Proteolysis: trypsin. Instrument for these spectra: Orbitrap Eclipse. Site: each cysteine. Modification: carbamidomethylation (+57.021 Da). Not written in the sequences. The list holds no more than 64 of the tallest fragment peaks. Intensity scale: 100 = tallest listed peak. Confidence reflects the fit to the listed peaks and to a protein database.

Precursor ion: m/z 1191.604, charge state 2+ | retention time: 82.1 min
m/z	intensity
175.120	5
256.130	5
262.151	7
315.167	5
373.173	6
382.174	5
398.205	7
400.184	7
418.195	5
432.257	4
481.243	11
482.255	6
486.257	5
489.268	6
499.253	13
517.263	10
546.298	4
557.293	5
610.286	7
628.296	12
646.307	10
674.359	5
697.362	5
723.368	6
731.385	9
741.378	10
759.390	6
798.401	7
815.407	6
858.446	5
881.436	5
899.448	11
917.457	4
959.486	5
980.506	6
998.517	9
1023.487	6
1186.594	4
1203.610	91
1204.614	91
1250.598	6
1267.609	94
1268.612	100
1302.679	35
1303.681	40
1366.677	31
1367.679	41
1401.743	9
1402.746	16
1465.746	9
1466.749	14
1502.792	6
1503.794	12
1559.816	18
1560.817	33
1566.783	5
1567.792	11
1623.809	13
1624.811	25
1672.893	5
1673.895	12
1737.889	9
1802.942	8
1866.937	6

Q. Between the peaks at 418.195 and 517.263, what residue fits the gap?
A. That is a gap of 99.068, so it matches valine (V) (residue mass 99.068).

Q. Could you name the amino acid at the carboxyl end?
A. Arginine (R)

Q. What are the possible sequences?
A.
1) TTASGVELGTVVPFTTM[Oxidation]QNAVSR 0.99

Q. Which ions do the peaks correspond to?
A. [(175.120, "y1 +R"), (262.151, "y2 +S"), (432.257, "y4 +AV"), (546.298, "y5 +N"), (674.359, "y6 +Q"), (1023.487, "y9 +TTM[Oxidation]"), (1267.609, "y11 +PF"), (1366.677, "y12 +V"), (1465.746, "y13 +V"), (1566.783, "y14 +T"), (1623.809, "y15 +G"), (418.195, "b5"), (517.263, "b6 +V"), (646.307, "b7 +E"), (759.390, "b8 +L"), (917.457, "b10 +GT"), (858.446, "y8-CH4SO"), (959.486, "y9-CH4SO"), (1203.610, "y11-CH4SO"), (1250.598, "y11-NH3"), (1302.679, "y12-CH4SO"), (1401.743, "y13-CH4SO"), (1502.792, "y14-CH4SO"), (1559.816, "y15-CH4SO"), (1672.893, "y16-CH4SO"), (256.130, "b3-H2O"), (400.184, "b5-H2O"), (499.253, "b6-H2O"), (628.296, "b7-H2O"), (741.378, "b8-H2O"), (798.401, "b9-H2O"), (899.448, "b10-H2O"), (998.517, "b11-H2O"), (489.268, "a6"), (315.167, "int ASGV"), (373.173, "int SGVE"), (1204.614, "y11-CH4SO iso1"), (1268.612, "y11 iso1"), (1303.681, "y12-CH4SO iso1"), (1367.679, "y12 iso1"), (1466.749, "y13 iso1"), (1560.817, "y15-CH4SO iso1"), (1624.811, "y15 iso1")]

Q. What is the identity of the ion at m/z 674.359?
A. At m/z 674.359: y6, corresponding to the last 6 residues (QNAVSR), charge 1+.

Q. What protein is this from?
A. Dihydrolipoamide acetyltransferase component of pyruvate dehydrogenase complex (KIW84_065047, A0A9D5A927, Pisum sativum), residues 237 to 259.

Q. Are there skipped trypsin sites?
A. Missed cleavages: none.

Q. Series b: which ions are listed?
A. b5, b6, b7, b8 and b10.